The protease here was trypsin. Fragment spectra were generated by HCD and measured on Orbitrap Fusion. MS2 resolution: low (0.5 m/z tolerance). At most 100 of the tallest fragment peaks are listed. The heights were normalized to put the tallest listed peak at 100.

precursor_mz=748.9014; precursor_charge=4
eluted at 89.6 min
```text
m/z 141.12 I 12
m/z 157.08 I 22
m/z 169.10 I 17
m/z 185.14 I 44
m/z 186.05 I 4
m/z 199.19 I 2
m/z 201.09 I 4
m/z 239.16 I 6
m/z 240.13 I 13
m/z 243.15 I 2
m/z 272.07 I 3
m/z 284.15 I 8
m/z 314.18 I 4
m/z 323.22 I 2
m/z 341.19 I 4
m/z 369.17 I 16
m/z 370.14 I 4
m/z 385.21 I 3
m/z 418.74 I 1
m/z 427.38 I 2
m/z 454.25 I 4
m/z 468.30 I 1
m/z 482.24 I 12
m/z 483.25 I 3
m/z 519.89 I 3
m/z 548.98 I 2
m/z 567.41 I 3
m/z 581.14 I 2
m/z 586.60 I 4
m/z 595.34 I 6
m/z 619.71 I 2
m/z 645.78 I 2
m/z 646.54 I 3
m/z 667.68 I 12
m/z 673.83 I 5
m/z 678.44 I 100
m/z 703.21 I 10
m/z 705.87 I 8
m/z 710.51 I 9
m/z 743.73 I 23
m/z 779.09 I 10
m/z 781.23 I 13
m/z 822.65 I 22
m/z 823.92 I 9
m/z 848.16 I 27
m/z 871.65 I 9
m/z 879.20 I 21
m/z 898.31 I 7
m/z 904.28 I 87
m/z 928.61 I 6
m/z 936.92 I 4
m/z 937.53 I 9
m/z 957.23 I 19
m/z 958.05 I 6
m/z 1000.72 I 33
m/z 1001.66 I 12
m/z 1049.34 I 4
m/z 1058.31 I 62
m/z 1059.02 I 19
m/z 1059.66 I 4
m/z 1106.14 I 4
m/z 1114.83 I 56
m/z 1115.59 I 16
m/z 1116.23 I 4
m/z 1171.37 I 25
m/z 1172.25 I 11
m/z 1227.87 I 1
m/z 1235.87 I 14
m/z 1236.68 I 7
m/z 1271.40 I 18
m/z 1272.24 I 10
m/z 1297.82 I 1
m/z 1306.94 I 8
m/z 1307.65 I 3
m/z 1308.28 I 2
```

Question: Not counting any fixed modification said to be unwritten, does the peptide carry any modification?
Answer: The answer is no.

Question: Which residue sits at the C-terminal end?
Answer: R, that is, arginine.

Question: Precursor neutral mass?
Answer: (m/z − 1.00728) × 4 = 2991.576 Da.

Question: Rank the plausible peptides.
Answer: ALVPAAELLDSGVISHELYQQLQRGER
ID confidence: secure
Lower-ranked matches: n/a

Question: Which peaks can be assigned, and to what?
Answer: 323.22 is y5(2+), 822.65 is y13(2+), 879.20 is y14(2+), 928.61 is y15(2+), 957.23 is y16(2+), 1000.72 is y17(2+), 667.68 is y17(3+), 1058.31 is y18(2+), 705.87 is y18(3+), 1114.83 is y19(2+), 743.73 is y19(3+), 1171.37 is y20(2+), 781.23 is y20(3+), 1235.87 is y21(2+), 1271.40 is y22(2+), 848.16 is y22(3+), 1306.94 is y23(2+), 871.65 is y23(3+), 904.28 is y24(3+), 185.14 is b2, 284.15 is b3, 157.08 is a2 or y1-H2O

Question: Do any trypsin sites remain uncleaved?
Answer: Missed sites: 1, after R24.

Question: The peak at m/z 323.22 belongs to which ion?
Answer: mz=323.22; ion=y5(2+); description=the last 5 residues (QRGER), charge 2+